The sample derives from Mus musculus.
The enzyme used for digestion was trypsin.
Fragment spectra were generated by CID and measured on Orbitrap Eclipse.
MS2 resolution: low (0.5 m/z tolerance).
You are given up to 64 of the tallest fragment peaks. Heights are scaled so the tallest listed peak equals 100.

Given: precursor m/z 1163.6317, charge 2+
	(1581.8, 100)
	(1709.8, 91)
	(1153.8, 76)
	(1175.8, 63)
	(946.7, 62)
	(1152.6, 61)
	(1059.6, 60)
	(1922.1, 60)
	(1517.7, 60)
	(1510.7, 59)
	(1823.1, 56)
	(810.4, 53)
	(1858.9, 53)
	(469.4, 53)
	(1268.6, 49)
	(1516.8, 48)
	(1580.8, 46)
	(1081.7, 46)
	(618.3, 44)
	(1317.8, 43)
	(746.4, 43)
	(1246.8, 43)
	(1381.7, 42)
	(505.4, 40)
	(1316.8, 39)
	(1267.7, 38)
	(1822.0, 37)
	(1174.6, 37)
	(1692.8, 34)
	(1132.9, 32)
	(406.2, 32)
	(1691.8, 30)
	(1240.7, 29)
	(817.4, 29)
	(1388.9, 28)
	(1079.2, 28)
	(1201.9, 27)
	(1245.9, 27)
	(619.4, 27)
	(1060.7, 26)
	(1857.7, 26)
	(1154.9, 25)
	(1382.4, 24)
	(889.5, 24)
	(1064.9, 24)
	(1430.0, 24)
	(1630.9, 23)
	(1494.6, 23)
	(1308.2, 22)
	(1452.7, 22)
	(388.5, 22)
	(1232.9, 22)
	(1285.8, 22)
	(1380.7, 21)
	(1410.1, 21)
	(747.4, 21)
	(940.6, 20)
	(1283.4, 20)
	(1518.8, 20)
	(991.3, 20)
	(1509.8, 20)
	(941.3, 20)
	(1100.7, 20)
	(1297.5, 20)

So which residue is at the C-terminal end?
Arginine, R.

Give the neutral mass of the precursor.
The calculation (m/z − 1.00728) × 2 returns 2325.249 Da.

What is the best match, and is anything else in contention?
{"(tmtpro)-TVIQAEIDAAAELIDFFR": "99%"}

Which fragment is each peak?
  469.4 y3
  810.4 y6
  1081.7 y9
  1152.6 y10
  1267.7 y11
  1380.7 y12
  1509.8 y13
  1580.8 y14
  1822.0 y16
  406.2 b1
  505.4 b2
  618.3 b3
  746.4 b4
  817.4 b5
  946.7 b6
  1059.6 b7
  1174.6 b8
  1245.9 b9
  1316.8 b10
  1516.8 b12
  747.4 b4 isotope
  1060.7 b7 isotope

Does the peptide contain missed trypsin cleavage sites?
No.

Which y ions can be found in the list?
y3, y6, y9, y10, y11, y12, y13, y14 and y16.

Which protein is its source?
Delta-1-pyrroline-5-carboxylate dehydrogenase, mitochondrial (Aldh4a1, Q8CHT0), residues 153 to 170.

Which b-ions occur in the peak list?
b1, b2, b3, b4, b5, b6, b7, b8, b9, b10 and b12.